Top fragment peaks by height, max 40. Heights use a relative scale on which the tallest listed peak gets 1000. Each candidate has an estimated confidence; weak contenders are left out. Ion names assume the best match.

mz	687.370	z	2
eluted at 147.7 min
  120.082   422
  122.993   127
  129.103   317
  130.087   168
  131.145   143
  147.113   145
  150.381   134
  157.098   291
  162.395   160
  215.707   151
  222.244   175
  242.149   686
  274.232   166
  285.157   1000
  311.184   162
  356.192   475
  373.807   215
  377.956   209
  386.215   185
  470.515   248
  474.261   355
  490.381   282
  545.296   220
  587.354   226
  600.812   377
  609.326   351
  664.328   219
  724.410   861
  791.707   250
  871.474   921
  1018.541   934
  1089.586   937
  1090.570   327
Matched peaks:
mz,ion
147.113,y1
474.261,y4
587.354,y5
724.410,y6
871.474,y7
1018.541,y8
1089.586,y9
545.296,y9(2+)
609.326,y10(2+)
157.098,b1
285.157,b2
356.192,b3
130.087,y1-17
600.812,y10-17(2+)
129.103,a1
242.149,internal-IQ
120.082,immonium F
First choice: [Carbamyl]-LQAFFHIQAQK (confidence 99%)
Mods: carbamylation on the N-terminus; Explained intensity: 73%; Organism: Homo sapiens; Neutral mass: 1372.725 Da

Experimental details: The sample was prepared from Homo sapiens. Recorded for this sample: run type: fraction series; strain: HEK293; material: cells; dose: 250 µg peptide; fraction: 05. Digest: trypsin. Tandem mass spectra were obtained by HCD.